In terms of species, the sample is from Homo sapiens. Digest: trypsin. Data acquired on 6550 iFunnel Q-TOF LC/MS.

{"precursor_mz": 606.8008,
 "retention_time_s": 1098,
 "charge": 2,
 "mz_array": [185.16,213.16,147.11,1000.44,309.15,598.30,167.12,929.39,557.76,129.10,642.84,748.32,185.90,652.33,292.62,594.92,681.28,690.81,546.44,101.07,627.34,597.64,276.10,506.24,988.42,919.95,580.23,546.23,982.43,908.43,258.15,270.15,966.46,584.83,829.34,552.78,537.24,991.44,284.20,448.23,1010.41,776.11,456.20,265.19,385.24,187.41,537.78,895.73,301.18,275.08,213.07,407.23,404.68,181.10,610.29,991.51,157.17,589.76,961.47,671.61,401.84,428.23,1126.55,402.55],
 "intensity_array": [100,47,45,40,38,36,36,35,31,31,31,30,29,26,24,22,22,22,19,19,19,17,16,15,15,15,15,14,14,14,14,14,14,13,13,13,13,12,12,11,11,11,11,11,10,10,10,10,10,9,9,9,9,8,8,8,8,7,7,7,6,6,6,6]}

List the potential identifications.
VIATFTC[+57.0215]SGEK (99%)

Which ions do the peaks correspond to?
129.10 = y1-H2O; 147.11 = y1; 185.16 = a2; 213.16 = b2; 258.15 = y2-H2O; 284.20 = b3; 385.24 = b4; 456.20 = y8-H2O^2; 580.23 = y5; 681.28 = y6; 929.39 = y8; 982.43 = y9-H2O; 1000.44 = y9